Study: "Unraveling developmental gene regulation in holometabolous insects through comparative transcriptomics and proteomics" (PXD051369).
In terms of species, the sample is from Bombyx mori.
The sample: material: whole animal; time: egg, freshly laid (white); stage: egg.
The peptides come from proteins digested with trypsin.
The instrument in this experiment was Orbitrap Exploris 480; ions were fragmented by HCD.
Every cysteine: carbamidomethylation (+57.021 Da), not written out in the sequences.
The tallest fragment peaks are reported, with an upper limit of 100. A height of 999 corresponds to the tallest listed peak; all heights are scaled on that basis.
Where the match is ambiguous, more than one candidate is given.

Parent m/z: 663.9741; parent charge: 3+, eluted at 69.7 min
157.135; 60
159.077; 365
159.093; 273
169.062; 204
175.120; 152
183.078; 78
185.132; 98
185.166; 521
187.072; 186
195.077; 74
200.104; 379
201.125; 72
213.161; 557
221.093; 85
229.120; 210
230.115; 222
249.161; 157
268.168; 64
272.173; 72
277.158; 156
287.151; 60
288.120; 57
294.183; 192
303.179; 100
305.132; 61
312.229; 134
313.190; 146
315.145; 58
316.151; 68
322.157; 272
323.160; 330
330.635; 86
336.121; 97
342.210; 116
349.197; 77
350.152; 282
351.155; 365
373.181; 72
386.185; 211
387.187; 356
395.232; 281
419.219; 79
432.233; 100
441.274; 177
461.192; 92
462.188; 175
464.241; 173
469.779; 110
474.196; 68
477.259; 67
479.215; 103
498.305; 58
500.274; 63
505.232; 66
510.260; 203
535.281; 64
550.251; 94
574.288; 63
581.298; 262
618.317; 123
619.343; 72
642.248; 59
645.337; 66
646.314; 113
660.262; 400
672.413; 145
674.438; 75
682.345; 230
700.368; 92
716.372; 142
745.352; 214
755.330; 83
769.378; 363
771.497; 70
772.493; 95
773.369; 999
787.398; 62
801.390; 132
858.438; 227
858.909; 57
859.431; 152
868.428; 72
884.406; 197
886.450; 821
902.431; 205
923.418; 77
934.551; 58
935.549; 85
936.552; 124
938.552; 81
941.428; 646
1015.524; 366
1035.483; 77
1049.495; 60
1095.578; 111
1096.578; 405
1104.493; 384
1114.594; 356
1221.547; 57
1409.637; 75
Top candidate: [+42.0106]-GSSDDRIIYGDSTADTFK
ID confidence: 0.90
Mass error: +2.1 ppm
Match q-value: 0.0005
Residues whose order the peaks leave open: G1-S2, D4-R6, F17-K18
Ion assignments: 941.428 (y9), 660.262 (b6), 1104.493 (y10), 159.077 (a2), 769.378 (y7), 395.232 (y3), 581.298 (y5), 682.345 (y6), 902.431 (y16++), 169.062 (b2-H2O), 510.260 (y4), 884.406 (y8), 294.183 (y2), 187.072 (b2), 277.158 (y2-NH3), 336.121 (YGD internal), 330.635 (b6++), 923.418 (y9-H2O), 1409.637 (b13), 868.428 (b8-H2O), 474.196 (SDDR internal), 1049.495 (b9), 642.248 (b6-H2O), 498.305 (DRII internal), 1221.547 (b11), 858.909 (y15++), 288.120 (TAD internal)